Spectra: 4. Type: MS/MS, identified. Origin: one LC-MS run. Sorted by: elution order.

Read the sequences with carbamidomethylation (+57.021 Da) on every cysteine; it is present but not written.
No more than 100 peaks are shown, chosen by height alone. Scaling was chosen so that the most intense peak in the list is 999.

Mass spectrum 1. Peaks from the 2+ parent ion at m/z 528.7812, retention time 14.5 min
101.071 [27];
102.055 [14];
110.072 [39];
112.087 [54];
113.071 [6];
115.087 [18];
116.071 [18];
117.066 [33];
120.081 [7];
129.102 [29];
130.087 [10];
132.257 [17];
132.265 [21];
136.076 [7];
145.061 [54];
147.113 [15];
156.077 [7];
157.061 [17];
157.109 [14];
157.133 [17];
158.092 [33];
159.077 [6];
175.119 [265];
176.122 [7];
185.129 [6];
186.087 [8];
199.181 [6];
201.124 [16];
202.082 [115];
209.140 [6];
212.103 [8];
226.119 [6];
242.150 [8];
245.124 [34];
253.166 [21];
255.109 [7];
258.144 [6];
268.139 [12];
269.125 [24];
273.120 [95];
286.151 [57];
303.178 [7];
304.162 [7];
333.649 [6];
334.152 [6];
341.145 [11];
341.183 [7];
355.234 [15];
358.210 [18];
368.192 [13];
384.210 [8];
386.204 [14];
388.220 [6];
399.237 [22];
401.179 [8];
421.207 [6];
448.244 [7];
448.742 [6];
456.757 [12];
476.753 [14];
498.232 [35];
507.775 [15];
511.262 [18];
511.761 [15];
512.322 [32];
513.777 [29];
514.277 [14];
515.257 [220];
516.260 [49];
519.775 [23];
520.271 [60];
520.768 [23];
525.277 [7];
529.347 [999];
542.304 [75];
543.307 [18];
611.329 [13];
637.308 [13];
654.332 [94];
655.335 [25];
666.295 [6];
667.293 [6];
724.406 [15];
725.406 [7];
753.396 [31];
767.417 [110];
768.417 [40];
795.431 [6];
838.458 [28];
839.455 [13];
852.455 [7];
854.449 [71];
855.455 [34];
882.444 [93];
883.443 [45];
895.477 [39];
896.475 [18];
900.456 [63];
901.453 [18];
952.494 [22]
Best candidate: SGGALRPNER
Probability correct: 0.99
Alternative assignments: none close
Assigned peaks:
175.119 y1
304.162 y2
515.257 y4
456.757 y8++
145.061 b2
202.082 b3
273.120 b4
386.204 b5
542.304 b6
753.396 b8
882.444 b9
157.109 y1-H2O
158.092 y1-NH3
286.151 y2-H2O
401.179 y3-NH3
498.232 y4-NH3
654.332 y5-NH3
767.417 y6-NH3
384.210 y6-NH3++
838.458 y7-NH3
895.477 y8-NH3
448.244 y8-NH3++
952.494 y9-NH3
476.753 y9-NH3++
255.109 b4-H2O
368.192 b5-H2O
525.277 b6-NH3
117.066 a2
245.124 a4
358.210 a5
725.406 a8
854.449 a9
519.775 p-H2O++
520.271 p-NH3++
157.133 int. AL-CO
185.129 int. AL
186.087 int. GGA
212.103 int. PN
242.150 int. GAL
341.145 int. PNE
102.055 immonium E
112.087 immonium R-NH3
176.122 y1 iso1
448.742 y8-NH3++ iso1
516.260 y4 iso1
520.768 p-NH3++ iso1
543.307 b6 iso1
655.335 y5-NH3 iso1
768.417 y6-NH3 iso1
839.455 y7-NH3 iso1
855.455 a9 iso1
883.443 b9 iso1
896.475 y8-NH3 iso1

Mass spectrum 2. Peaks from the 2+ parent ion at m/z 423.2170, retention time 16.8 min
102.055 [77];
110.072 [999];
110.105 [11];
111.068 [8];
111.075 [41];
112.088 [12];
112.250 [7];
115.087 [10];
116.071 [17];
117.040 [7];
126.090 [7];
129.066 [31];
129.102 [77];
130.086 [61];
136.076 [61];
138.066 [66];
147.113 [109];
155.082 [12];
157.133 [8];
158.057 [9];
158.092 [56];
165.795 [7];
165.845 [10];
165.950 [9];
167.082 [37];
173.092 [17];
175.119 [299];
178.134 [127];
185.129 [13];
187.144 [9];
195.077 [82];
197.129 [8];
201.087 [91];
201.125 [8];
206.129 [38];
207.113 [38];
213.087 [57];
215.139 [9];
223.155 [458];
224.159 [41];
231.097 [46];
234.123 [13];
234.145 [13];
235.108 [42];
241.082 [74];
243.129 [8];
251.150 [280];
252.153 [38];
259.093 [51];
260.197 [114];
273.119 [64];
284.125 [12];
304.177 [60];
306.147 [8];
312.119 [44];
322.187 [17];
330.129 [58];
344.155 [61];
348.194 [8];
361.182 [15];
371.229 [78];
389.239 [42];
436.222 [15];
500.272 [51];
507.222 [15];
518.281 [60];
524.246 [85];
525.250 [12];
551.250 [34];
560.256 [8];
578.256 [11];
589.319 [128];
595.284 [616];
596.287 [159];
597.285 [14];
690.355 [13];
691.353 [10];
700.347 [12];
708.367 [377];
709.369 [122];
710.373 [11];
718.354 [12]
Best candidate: HLAYADR
Probability correct: 0.99
Alternative assignments: none close
Assigned peaks:
175.119 y1
361.182 y3
524.246 y4
595.284 y5
708.367 y6
251.150 b2
322.187 b3
243.129 b4++
158.092 y1-NH3
273.119 y2-NH3
344.155 y3-NH3
507.222 y4-NH3
578.256 y5-NH3
690.355 y6-H2O
304.177 b3-H2O
234.123 b4-H2O++
223.155 a2
157.133 int. LA-CO
185.129 int. LA
207.113 int. AY-CO
235.108 int. AY
306.147 int. AYA
348.194 int. LAY
110.072 immonium H
112.088 immonium R-NH3
136.076 immonium Y
111.075 immonium H iso1
224.159 a2 iso1
252.153 b2 iso1
525.250 y4 iso1
596.287 y5 iso1
597.285 y5 iso2
691.353 y6-H2O iso1
709.369 y6 iso1
710.373 y6 iso2

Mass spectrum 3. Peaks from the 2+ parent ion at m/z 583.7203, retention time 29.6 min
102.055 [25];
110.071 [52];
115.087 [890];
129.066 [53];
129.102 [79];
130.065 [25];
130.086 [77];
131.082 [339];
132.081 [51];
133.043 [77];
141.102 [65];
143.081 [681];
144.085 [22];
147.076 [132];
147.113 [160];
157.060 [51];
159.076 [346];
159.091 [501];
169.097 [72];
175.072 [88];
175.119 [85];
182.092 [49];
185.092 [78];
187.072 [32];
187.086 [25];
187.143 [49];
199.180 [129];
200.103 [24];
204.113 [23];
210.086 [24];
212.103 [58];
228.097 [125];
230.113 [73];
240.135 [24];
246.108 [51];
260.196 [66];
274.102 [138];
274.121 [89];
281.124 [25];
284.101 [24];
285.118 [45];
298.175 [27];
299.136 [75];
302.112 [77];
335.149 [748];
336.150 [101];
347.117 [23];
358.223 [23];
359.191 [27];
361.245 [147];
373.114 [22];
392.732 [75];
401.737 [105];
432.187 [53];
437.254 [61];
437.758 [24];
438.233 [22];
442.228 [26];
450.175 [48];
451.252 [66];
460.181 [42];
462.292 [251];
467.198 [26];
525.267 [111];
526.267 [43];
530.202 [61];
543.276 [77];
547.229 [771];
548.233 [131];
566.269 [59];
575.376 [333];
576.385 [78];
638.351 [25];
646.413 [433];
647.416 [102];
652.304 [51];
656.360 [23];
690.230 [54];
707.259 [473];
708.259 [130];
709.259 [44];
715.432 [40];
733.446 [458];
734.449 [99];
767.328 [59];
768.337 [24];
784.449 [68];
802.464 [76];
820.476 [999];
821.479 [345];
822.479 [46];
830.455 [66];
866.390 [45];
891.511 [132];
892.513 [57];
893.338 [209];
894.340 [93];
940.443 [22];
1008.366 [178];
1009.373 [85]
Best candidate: SADWCPDCR
Probability correct: 0.99
Alternative assignments: none close
Assigned peaks:
175.119 y1
335.149 y2
450.175 y3
547.229 y4
274.121 y4++
707.259 y5
893.338 y6
1008.366 y7
159.076 b2
274.102 b3
460.181 b4
530.202 y4-NH3
690.230 y5-NH3
131.082 a2
246.108 a3
432.187 a4
133.043 immonium C(cam)
159.091 immonium W
336.150 y2 iso1
548.233 y4 iso1
708.259 y5 iso1
709.259 y5 iso2
894.340 y6 iso1
1009.373 y7 iso1

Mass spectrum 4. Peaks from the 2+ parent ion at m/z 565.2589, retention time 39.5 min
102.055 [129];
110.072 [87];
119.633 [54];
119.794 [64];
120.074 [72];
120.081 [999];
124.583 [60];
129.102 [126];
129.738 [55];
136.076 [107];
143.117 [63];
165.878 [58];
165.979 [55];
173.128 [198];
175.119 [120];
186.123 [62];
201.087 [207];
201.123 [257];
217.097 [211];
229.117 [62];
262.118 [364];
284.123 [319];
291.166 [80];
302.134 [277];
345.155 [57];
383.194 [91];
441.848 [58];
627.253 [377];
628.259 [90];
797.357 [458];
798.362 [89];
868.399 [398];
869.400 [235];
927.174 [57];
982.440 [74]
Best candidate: FNAGICYER
Probability correct: 0.99
Alternative assignments: none close
Assigned peaks:
175.119 y1
627.253 y4
797.357 y6
868.399 y7
982.440 y8
262.118 b2
102.055 immonium E
120.081 immonium F
136.076 immonium Y
628.259 y4 iso1
798.362 y6 iso1
869.400 y7 iso1

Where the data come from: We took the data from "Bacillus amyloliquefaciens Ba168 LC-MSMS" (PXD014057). Source species: Bacillus amyloliquefaciens. Shotgun proteomic profiling of the secreted proteins of the biocontrol strain Bacillus amyloliquefaciens Ba168 to identify antimicrobial proteins active against apple blue mold (Penicillium expansum). A single culture supernatant protein sample was analysed; no comparative groups. Recorded for this sample: strain: Ba168 (CGMCC 6462); material: culture supernatant proteins; medium: inorganic nitrogen medium (glucose, ammonium sulfate); time: 72 h; extract: ammonium sulfate precipitate, tryptic digest. Enzyme used for proteolysis: trypsin. MS used: Q Exactive.